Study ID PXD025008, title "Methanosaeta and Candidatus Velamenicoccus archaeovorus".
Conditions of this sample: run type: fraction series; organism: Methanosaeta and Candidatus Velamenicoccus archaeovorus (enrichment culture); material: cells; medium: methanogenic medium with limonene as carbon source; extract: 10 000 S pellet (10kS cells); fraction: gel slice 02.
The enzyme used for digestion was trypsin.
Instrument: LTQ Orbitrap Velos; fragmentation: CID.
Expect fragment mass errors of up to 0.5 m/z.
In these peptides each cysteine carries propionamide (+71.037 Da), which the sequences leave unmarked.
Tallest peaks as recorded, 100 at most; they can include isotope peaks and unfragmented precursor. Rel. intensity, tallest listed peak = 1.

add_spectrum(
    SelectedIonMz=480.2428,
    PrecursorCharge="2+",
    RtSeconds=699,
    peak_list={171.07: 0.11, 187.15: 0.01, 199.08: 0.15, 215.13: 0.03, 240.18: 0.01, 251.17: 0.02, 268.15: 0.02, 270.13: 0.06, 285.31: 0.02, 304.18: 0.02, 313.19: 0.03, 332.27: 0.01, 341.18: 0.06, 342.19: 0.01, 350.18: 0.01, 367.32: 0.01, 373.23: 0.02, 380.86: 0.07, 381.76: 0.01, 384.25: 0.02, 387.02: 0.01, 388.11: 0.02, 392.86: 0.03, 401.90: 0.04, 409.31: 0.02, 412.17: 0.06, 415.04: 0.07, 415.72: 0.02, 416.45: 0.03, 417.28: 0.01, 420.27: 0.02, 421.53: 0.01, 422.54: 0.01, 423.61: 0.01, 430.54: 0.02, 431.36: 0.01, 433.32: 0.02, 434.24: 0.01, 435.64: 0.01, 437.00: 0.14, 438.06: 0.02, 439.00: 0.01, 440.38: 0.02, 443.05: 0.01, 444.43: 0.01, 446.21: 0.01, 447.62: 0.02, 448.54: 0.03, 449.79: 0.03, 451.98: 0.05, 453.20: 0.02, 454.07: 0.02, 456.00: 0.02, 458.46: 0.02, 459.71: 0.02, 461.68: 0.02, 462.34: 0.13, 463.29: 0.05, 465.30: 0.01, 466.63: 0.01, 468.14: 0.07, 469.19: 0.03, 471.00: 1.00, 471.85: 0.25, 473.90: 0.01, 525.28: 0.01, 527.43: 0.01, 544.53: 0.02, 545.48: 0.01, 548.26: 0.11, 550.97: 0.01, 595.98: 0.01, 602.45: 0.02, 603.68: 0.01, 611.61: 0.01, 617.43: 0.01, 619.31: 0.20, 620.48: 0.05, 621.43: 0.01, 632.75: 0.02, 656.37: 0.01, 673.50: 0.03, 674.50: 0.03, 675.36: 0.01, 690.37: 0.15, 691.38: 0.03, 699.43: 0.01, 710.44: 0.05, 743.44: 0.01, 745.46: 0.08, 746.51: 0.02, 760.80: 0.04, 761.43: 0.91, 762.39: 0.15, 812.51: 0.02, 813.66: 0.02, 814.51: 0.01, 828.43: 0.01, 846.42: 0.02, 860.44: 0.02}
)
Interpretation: VVAAADEER (confident)
Modified residues: none
Bonds covered: 5 of 8
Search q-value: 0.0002
Stretches of unproven order: E7-R9
Matched peaks: [(171.07, "a2"), (199.08, "b2"), (270.13, "b3"), (313.19, "a4"), (341.18, "b4"), (412.17, "b5"), (433.32, "y3"), (471.00, "p-H2O++"), (548.26, "y4"), (619.31, "y5"), (620.48, "y5 isotope"), (690.37, "y6"), (691.38, "y6 isotope"), (761.43, "y7"), (762.39, "y7 isotope")]